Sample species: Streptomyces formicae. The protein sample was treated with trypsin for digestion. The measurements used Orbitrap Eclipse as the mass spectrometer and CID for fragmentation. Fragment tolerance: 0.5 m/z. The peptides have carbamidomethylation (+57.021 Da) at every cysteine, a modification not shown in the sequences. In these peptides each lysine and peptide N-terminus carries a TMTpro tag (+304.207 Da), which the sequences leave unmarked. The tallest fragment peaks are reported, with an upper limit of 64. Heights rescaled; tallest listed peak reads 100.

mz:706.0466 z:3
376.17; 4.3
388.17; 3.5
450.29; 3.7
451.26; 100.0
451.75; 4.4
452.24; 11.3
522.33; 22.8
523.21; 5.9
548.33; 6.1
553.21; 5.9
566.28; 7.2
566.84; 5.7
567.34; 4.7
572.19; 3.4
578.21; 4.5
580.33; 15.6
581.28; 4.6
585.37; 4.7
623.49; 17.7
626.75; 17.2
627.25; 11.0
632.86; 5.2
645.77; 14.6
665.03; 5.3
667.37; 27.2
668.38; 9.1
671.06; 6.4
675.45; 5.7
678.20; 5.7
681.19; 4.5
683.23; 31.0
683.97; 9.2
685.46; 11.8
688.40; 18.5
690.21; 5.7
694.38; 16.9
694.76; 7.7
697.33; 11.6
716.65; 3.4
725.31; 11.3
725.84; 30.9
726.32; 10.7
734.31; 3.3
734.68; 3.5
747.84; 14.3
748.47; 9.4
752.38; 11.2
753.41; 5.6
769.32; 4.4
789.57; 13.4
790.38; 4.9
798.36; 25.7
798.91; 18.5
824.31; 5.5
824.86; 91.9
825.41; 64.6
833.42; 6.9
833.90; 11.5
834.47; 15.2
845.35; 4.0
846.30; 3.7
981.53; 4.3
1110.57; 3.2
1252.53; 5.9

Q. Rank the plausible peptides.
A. AWM(ox)GDEELQLTAK (very strong)

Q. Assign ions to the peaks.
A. 451.26 = y1 | 824.86 = b12-H2O(2+) | 798.36 = b11(2+) | 522.33 = y2 | 623.49 = y3 | 626.75 = b8(2+) | 747.84 = b10(2+) | 833.90 = b12(2+) | 748.47 = b4-H2O | 523.21 = y2 M+1 | 1252.53 = b8 | 376.17 = b1

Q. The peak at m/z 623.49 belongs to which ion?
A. m/z 623.49: y3, the last 3 residues (TAK), charge 1+.

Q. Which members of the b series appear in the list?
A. b1, b8, b10, b11 and b12.